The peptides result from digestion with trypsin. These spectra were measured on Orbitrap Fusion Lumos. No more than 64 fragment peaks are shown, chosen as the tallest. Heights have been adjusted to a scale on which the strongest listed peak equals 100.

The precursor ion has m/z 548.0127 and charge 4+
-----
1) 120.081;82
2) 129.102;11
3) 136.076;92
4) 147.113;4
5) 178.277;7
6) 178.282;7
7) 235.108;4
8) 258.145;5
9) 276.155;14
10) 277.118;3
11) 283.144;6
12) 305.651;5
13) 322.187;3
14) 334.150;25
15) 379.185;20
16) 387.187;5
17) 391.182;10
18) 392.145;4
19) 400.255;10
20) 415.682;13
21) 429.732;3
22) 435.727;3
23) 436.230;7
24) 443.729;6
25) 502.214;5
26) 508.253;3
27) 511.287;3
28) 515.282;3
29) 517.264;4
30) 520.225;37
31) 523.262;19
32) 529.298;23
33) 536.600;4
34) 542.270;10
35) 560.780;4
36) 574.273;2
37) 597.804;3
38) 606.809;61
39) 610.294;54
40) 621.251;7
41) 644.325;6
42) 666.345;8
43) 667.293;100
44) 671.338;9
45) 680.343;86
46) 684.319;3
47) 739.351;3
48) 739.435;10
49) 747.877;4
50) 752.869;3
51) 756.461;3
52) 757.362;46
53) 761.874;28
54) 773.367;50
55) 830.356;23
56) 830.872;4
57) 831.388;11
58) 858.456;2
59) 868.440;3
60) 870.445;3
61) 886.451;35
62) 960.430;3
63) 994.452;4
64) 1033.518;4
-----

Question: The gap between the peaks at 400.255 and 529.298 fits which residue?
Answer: The peaks are 129.043 apart, matching glutamate (E) with residue mass 129.043.

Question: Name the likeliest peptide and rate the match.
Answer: KATVEPLKDDDFYFEDEK
Reliability: high

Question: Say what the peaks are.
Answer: 120.081 -> imm. F; 129.102 -> y1-H2O; 136.076 -> imm. Y; 147.113 -> y1; 258.145 -> y2-H2O; 276.155 -> y2; 277.118 -> int. FE; 334.150 -> y5++; 391.182 -> y3; 392.145 -> int. FED; 400.255 -> b4; 415.682 -> y6++; 502.214 -> y4-H2O; 508.253 -> b13+++; 511.287 -> b5-H2O; 520.225 -> y4; 529.298 -> b5; 597.804 -> b11-H2O++; 606.809 -> b11++; 667.293 -> y5; 671.338 -> b12-H2O++; 680.343 -> b12++; 684.319 -> int. PLKDDD; 739.435 -> b7; 752.869 -> b13-H2O++; 761.874 -> b13++; 830.356 -> y6; 830.872 -> y13++

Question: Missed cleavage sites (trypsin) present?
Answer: Number missed: 2, directly after K1 and K8.

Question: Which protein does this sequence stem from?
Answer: Ribonucleoside-diphosphate reductase subunit beta (nrdF, P50621), residues 309 to 326.